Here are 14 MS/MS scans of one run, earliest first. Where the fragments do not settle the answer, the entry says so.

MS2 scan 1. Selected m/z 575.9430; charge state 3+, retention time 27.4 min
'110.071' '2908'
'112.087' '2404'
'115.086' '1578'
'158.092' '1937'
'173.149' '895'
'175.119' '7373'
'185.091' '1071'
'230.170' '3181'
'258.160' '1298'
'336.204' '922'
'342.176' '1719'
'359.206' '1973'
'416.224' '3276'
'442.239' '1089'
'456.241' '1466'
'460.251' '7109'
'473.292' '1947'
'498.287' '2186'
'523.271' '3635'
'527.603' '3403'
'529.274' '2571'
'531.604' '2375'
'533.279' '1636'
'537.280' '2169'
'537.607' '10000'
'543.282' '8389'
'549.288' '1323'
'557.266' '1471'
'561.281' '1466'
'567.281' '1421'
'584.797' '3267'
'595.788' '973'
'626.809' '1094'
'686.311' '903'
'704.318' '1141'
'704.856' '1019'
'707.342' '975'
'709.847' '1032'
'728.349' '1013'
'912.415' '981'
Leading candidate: [+229.1629]-ERPS[+79.9663]SREDTPSR, probability 0.45; else [+229.1629]-ERPSS[+79.9663]REDTPSR, probability 0.45
The doubt is over which residue is modified.
Peak assignments (top candidate): y1 = 175.12; y4 = 460.25; y6 = 704.32; b2(2+) = 258.16; y1-NH3 = 158.09; y3-NH3 = 342.18; y4-H2O = 442.24; y5-H2O = 557.27; y6-H2O = 686.31; b2-NH3 = 498.29; b8-H3PO4(2+) = 584.80; p-H3PO4(3+) = 543.28; int(PS) = 185.09; imm(R-NH3) = 112.09; whole tag = 230.17

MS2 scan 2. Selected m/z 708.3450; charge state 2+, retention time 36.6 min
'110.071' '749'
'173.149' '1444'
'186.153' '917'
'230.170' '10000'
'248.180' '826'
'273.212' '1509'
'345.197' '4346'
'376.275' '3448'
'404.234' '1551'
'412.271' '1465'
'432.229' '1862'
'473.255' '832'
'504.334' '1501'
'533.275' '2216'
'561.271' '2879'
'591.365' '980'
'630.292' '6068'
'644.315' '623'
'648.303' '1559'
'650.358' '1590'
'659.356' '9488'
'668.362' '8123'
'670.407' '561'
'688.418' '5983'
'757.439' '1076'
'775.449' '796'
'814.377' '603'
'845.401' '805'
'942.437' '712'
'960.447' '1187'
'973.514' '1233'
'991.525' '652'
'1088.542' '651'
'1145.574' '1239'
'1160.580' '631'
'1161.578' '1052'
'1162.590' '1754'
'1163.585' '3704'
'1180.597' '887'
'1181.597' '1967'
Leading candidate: [+229.1629]-DSES[+79.9663]PSQK[+229.1629], probability 0.98
Modifications: a TMT 6/10/11-plex tag on the N-terminus, phosphorylation on S4 and a TMT 6/10/11-plex tag on K8
Theoretical neutral mass: 1414.6747 Da
Precursor error: +0.5 ppm
Order not fixed by the main ion series: none
Peak assignments: y1 = 376.28; y2 = 504.33; y3 = 591.37; y4 = 688.42; b1 = 345.20; b2 = 432.23; b3 = 561.27; y4-H2O = 670.41; y5-H3PO4 = 757.44; y7-H3PO4 = 973.51; b4-H3PO4 = 630.29; b6-H3PO4 = 814.38; b7-H3PO4 = 942.44; a2 = 404.23; a3 = 533.28; p-H3PO4(2+) = 659.36; whole tag = 230.17

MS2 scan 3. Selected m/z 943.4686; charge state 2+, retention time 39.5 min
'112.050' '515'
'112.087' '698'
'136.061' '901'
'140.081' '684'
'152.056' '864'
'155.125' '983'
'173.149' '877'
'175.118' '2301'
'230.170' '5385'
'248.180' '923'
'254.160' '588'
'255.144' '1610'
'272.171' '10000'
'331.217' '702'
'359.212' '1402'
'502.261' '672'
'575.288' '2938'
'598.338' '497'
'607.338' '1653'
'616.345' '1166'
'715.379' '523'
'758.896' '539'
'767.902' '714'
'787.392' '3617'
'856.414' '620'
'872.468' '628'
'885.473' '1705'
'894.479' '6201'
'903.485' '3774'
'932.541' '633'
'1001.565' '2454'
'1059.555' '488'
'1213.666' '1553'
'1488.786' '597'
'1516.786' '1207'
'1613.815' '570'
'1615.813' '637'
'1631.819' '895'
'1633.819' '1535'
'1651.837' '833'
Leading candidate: [+229.1629]-ETDK[+229.1629]S[+79.9663]PTSTEPR, probability 0.99
Modifications: a TMT 6/10/11-plex tag on the N-terminus, a TMT 6/10/11-plex tag on K4 and phosphorylation on S5
Theoretical neutral mass: 1884.9236 Da
Precursor error: -0.5 ppm
Order not fixed by the main ion series: T2-D3, P6-S8, T9-E10
Peak assignments: y1 = 175.12; y2 = 272.17; y4 = 502.26; y7 = 787.39; b1 = 359.21; b3 = 575.29; b4 = 932.54; b11(2+) = 856.41; y2-H2O = 254.16; y2-NH3 = 255.14; y9-H3PO4 = 1213.67; y9-H3PO4(2+) = 607.34; y11-H3PO4(2+) = 715.38; b5-H3PO4 = 1001.57; b10-H3PO4 = 1516.79; b10-H3PO4(2+) = 758.90; a1 = 331.22; p-H3PO4(2+) = 894.48; imm(R-NH3) = 112.09; whole tag = 230.17

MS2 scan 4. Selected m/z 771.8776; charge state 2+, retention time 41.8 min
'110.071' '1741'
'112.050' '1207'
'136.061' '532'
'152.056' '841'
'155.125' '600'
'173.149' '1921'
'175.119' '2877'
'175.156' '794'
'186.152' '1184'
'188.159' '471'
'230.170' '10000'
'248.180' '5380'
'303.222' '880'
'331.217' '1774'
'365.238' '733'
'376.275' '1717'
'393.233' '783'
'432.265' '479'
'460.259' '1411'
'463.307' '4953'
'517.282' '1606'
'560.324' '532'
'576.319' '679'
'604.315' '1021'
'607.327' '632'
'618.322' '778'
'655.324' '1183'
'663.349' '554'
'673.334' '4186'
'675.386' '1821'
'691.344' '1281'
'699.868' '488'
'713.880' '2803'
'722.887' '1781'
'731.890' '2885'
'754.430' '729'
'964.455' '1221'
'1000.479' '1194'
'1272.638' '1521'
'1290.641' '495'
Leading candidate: [+229.1629]-TEGSS[+79.9663]PPDSK[+229.1629], probability 0.95
Modifications: a TMT 6/10/11-plex tag on the N-terminus, phosphorylation on S5 and a TMT 6/10/11-plex tag on K10
Theoretical neutral mass: 1541.7380 Da
Precursor error: +1.7 ppm
Order not fixed by the main ion series: S5-P6, P7-D8
Peak assignments: y1 = 376.28; y2 = 463.31; y4 = 675.39; b1 = 331.22; b2 = 460.26; b3 = 517.28; b4 = 604.32; y3-H2O = 560.32; y5-H2O = 754.43; b5-H3PO4 = 673.33; a1 = 303.22; a2 = 432.27; a4 = 576.32; p-H3PO4(2+) = 722.89; whole tag = 230.17

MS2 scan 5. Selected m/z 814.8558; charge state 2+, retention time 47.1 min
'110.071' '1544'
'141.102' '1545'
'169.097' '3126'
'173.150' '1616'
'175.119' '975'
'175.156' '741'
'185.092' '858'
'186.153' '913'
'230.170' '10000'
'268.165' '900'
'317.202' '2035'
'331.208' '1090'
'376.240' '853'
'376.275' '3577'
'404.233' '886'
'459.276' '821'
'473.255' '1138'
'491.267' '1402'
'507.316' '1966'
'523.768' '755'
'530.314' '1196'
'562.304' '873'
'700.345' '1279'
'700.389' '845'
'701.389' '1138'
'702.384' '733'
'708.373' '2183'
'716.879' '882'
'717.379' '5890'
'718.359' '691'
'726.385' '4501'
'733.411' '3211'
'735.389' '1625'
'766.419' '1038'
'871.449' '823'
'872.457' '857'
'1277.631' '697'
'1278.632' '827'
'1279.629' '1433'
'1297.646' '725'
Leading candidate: [+229.1629]-SSSAS[+79.9663]S[+79.9663]PEMK[+229.1629], probability 0.99
Modifications: a TMT 6/10/11-plex tag on the N-terminus, phosphorylation on S5, phosphorylation on S6 and a TMT 6/10/11-plex tag on K10
Theoretical neutral mass: 1627.6972 Da
Precursor error: -0.1 ppm
Order not fixed by the main ion series: P7-E8
Peak assignments: y1 = 376.28; y2 = 507.32; y4 = 733.41; b1 = 317.20; b2 = 404.23; b3 = 491.27; b4 = 562.30; b3-H2O = 473.26; a2 = 376.24; whole tag = 230.17

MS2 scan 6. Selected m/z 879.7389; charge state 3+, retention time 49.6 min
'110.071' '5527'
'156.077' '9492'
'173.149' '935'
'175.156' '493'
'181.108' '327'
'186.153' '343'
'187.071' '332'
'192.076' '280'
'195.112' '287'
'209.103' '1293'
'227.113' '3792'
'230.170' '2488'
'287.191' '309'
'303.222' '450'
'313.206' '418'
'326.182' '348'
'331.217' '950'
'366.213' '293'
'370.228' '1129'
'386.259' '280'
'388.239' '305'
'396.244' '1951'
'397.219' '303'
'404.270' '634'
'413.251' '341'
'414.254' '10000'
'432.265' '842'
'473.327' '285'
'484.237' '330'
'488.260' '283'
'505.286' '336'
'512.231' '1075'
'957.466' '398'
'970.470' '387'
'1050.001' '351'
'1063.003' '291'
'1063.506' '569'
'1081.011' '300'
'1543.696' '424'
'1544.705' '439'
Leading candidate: [+229.1629]-TT[+79.9663]PPPGRPPAPSSEEEDGEAVAH, probability 0.55; else [+229.1629]-TTPPPGRPPAPSS[+79.9663]EEEDGEAVAH, probability 0.20; else [+229.1629]-TTPPPGRPPAPS[+79.9663]SEEEDGEAVAH, probability 0.15; else another sequence or form, probability 0.10
The doubt is over which residue is modified.
Peak assignments (top candidate): y1 = 156.08; y2 = 227.11; y3 = 326.18; y4 = 397.22; b1 = 331.22; b2 = 512.23; y2-H2O = 209.10; b2-H3PO4 = 414.25; a1 = 303.22; a2 = 484.24; int(GE) = 187.07; int(PP) = 195.11; int(PPPGR) = 505.29; imm(H) = 110.07; whole tag = 230.17

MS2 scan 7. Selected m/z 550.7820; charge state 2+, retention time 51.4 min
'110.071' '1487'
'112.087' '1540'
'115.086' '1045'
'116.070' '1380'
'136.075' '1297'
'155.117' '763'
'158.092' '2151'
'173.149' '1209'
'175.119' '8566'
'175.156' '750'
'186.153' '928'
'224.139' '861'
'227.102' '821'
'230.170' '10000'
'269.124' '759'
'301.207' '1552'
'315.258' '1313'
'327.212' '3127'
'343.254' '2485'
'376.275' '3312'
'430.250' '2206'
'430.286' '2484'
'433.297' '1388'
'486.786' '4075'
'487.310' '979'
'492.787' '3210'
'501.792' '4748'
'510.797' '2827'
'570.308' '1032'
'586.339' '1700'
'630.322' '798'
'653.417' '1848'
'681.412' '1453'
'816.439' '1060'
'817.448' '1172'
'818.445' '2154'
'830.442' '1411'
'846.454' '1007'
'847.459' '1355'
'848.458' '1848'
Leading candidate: [+229.1629]-LSSS[+79.9663]LER, probability 0.60; else [+229.1629]-LSS[+79.9663]SLER, probability 0.35
The doubt is over which residue is modified.
Peak assignments (top candidate): y1 = 175.12; b1 = 343.25; b2 = 430.29; y1-NH3 = 158.09; b4-H3PO4 = 586.34; a1 = 315.26; p-H3PO4(2+) = 501.79; imm(R-NH3) = 112.09; whole tag = 230.17

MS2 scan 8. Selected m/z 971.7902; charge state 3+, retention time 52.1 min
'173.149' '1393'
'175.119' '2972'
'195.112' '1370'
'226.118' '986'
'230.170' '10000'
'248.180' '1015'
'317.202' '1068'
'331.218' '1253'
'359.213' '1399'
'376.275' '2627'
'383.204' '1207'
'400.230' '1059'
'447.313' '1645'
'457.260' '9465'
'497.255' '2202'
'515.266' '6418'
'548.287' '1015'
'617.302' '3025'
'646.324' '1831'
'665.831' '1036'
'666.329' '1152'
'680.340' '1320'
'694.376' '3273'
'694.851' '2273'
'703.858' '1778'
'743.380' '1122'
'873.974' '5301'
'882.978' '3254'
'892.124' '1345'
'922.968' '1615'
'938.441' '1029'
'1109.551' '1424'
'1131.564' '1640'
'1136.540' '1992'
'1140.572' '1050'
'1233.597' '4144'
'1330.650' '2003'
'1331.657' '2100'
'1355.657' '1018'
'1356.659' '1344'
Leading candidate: [+229.1629]-ESS[+79.9663]PPREEAPPPPPPTEDSC[+57.0215]AK[+229.1629], probability 0.75; else [+229.1629]-ES[+79.9663]SPPREEAPPPPPPTEDSC[+57.0215]AK[+229.1629], probability 0.15
The doubt is over which residue is modified.
Peak assignments (top candidate): y1 = 376.28; y2 = 447.31; y4 = 694.38; y6 = 938.44; y8 = 1136.54; y9 = 1233.60; y9(2+) = 617.30; y10 = 1330.65; y10(2+) = 665.83; b1 = 359.21; b3-H3PO4 = 515.27; b10-H3PO4(2+) = 646.32; b11-H3PO4(2+) = 694.85; b12-H3PO4(2+) = 743.38; a1 = 331.22; int(PRE) = 383.20; int(PPREEA) = 680.34; whole tag = 230.17; y10(2+) isotope = 666.33; y10 isotope = 1331.66

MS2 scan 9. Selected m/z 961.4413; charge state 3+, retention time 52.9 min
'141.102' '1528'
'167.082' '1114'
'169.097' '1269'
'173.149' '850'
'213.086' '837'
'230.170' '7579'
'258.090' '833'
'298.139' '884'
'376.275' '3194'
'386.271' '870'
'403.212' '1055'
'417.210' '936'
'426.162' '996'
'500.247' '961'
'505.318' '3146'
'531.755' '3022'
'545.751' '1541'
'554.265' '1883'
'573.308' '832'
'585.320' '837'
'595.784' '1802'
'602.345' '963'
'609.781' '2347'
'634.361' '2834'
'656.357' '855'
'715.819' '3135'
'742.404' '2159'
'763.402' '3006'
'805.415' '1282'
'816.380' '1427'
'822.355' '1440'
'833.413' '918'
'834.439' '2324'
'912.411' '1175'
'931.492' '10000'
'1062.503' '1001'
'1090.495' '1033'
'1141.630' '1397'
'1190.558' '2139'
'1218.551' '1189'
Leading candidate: [+229.1629]-RSEAC[+57.0215]PC[+57.0215]QPDSGS[+79.9663]PLPAEEEK[+229.1629], probability 0.90; else [+229.1629]-RSEAC[+57.0215]PC[+57.0215]QPDS[+79.9663]GSPLPAEEEK[+229.1629], probability 0.10
The doubt is over which residue is modified.
Modifications: a TMT 6/10/11-plex tag on the N-terminus, carbamidomethylation on C5, carbamidomethylation on C7, phosphorylation on S13 and a TMT 6/10/11-plex tag on K21
Theoretical neutral mass: 2881.3029 Da
Precursor error: -0.3 ppm
Order not fixed by the main ion series: S2-E3, A4-C5, P6-C7, P9-D10, S11-S13, P14-L15
Peak assignments (top candidate): y1 = 376.28; y2 = 505.32; y3 = 634.36; y4 = 763.40; y5 = 834.44; y6 = 931.49; y8 = 1141.63; b1 = 386.27; b3 = 602.35; b5 = 833.41; b5(2+) = 417.21; b7 = 1090.50; b7(2+) = 545.75; b8 = 1218.55; b8(2+) = 609.78; b10(2+) = 715.82; b3-NH3 = 585.32; b4-NH3 = 656.36; b5-NH3 = 816.38; b13-H3PO4(2+) = 822.36; a5 = 805.42; a7 = 1062.50; a8 = 1190.56; int(PA-CO) = 141.10; int(PA) = 169.10; int(PD) = 213.09; int(C[+57.0215]P) = 258.09; int(PAE) = 298.14; whole tag = 230.17

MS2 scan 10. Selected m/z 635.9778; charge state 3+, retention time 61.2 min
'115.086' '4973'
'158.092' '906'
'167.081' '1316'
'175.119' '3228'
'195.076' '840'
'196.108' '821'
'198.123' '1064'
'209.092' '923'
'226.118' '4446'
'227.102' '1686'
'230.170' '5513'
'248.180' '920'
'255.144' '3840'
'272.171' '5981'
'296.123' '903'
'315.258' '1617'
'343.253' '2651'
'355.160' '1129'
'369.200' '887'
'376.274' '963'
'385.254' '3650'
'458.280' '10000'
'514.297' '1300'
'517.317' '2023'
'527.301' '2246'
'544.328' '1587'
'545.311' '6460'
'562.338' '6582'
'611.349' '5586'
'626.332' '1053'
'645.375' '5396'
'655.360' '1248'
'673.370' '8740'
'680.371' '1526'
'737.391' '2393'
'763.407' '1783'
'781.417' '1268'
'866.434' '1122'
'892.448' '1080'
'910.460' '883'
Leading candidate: [+229.1629]-LDSQPQETS[+79.9663]PELPR, probability 0.95
Modifications: a TMT 6/10/11-plex tag on the N-terminus and phosphorylation on S9
Theoretical neutral mass: 1904.9084 Da
Precursor error: +1.7 ppm
Order not fixed by the main ion series: P5-S9
Peak assignments: y1 = 175.12; y2 = 272.17; y3 = 385.25; y4 = 514.30; y5 = 611.35; b1 = 343.25; b2 = 458.28; b3 = 545.31; b4 = 673.37; y1-NH3 = 158.09; y2-NH3 = 255.14; y6-H3PO4 = 680.37; y7-H3PO4 = 781.42; y8-H3PO4 = 910.46; b3-H2O = 527.30; b4-H2O = 655.36; a1 = 315.26; a3 = 517.32; a4 = 645.38; int(QP-CO) = 198.12; int(PE-H2O) = 209.09; int(QP) = 226.12; int(PE) = 227.10; int(PQE) = 355.16; whole tag = 230.17

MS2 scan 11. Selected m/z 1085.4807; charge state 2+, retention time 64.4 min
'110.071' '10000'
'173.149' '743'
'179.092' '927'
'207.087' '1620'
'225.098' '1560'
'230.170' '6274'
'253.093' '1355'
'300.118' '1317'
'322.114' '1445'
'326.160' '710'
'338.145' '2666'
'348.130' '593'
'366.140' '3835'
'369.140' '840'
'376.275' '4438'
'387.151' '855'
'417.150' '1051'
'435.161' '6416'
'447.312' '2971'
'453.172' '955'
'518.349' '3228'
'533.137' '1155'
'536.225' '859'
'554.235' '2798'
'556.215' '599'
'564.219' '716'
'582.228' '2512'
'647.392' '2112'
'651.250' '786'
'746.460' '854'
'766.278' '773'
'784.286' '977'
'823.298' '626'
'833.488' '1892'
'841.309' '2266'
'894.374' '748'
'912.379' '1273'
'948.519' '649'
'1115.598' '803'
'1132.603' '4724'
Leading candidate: [+42.0106]-ADHS[+79.9663]FSDGVPSDSVEAAK[+229.1629], probability 0.55; else [+42.0106]-ADHSFS[+79.9663]DGVPSDSVEAAK[+229.1629], probability 0.45
The doubt is over which residue is modified.
Peak assignments (top candidate): y1 = 376.28; y2 = 447.31; y3 = 518.35; y4 = 647.39; y5 = 746.46; y6 = 833.49; y7 = 948.52; y9 = 1132.60; b3 = 366.14; b4 = 533.14; b3-H2O = 348.13; b4-H3PO4 = 435.16; b5-H3PO4 = 582.23; b7-H3PO4 = 784.29; b8-H3PO4 = 841.31; a3 = 338.15; int(DH-CO) = 225.10; int(DH) = 253.09; int(PSD) = 300.12; int(PSDS) = 387.15; imm(H) = 110.07; whole tag = 230.17

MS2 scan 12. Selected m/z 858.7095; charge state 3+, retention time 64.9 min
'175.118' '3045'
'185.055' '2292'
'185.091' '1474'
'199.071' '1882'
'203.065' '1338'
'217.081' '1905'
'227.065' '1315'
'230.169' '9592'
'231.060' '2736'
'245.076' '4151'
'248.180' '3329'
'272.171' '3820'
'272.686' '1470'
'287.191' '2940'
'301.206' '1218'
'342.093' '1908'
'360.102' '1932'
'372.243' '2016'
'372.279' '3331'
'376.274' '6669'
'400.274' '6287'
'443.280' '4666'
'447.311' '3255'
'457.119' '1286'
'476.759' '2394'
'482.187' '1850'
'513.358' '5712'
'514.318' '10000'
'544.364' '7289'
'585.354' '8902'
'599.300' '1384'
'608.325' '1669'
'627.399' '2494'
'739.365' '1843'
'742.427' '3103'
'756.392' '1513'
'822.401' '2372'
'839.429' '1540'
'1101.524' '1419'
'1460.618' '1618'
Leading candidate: [+229.1629]-GIINDDEDDEDLM[+15.9949]MAS[+79.9663]GRPR, probability 0.80; else [+229.1629]-GIINDDEDDEDLMM[+15.9949]AS[+79.9663]GRPR, probability 0.20
The doubt is over which residue is modified.
Peak assignments (top candidate): y1 = 175.12; y2 = 272.17; b1 = 287.19; b2 = 400.27; b3 = 513.36; b4 = 627.40; b5 = 742.43; b8 = 1101.52; b11 = 1460.62; y7-H3PO4 = 756.39; a2 = 372.28; int(DDE-H2O) = 342.09; int(DDE) = 360.10; whole tag = 230.17

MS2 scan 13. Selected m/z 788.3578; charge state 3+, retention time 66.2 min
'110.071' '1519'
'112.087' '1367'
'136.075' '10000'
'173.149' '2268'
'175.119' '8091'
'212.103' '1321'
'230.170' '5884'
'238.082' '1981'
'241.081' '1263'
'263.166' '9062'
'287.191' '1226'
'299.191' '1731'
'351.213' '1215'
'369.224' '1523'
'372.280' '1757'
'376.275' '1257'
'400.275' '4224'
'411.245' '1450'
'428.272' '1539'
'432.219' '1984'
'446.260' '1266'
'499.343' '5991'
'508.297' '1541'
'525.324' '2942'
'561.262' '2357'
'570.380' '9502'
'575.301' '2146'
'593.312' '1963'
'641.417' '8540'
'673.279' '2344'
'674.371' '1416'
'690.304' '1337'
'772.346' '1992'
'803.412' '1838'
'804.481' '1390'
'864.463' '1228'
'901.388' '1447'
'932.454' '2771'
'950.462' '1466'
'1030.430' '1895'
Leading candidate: [+229.1629]-S[+79.9663]FEVEEVETPNST[+79.9663]PPRR, probability 0.70; else [+229.1629]-S[+79.9663]FEVEEVET[+79.9663]PNSTPPRR, probability 0.15; else [+229.1629]-S[+79.9663]FEVEEVETPNS[+79.9663]TPPRR, probability 0.10
The doubt is over which residue is modified.
Peak assignments (top candidate): y1 = 175.12; y3 = 428.27; y4 = 525.32; y4(2+) = 263.17; b3 = 673.28; b4 = 772.35; b5 = 901.39; b6 = 1030.43; y3-NH3 = 411.25; y4-NH3 = 508.30; b2-H3PO4 = 446.26; b3-H3PO4 = 575.30; b4-H3PO4 = 674.37; b5-H3PO4 = 803.41; b6-H3PO4 = 932.45; int(PPR) = 351.21; imm(R-NH3) = 112.09; whole tag = 230.17

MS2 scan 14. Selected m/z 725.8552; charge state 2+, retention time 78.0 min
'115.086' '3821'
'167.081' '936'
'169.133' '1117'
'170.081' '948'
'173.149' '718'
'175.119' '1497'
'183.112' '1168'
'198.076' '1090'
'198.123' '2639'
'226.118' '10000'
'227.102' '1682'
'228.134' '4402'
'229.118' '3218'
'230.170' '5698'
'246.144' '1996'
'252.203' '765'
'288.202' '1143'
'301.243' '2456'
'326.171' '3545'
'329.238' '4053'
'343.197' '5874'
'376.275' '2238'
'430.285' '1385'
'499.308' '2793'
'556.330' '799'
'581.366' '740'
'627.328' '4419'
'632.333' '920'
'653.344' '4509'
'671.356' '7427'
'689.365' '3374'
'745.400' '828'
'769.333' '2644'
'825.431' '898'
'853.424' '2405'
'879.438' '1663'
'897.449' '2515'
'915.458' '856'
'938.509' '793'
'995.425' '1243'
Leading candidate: [+229.1629]-VTS[+79.9663]GDPELPQV, probability 0.98
Modifications: a TMT 6/10/11-plex tag on the N-terminus and phosphorylation on S3
Theoretical neutral mass: 1449.6955 Da
Precursor error: +0.2 ppm
Order not fixed by the main ion series: S3-D5, P6-E7, Q10-V11
Peak assignments: y2 = 246.14; y3 = 343.20; b1 = 329.24; b2 = 430.29; b5 = 769.33; b7 = 995.43; y2-H2O = 228.13; y2-NH3 = 229.12; y3-NH3 = 326.17; b3-H3PO4 = 499.31; b4-H3PO4 = 556.33; b5-H3PO4 = 671.36; b7-H3PO4 = 897.45; a1 = 301.24; whole tag = 230.17

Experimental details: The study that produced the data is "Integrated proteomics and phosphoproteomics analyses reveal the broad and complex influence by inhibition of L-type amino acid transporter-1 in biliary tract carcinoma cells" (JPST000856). The sample material stems from Homo sapiens. The sample: strain: HuCCT1; material: biliary tract cancer cells; extract: IMAC phosphopeptide enrichment. The protease used was trypsin. For these measurements the instrument was Q Exactive.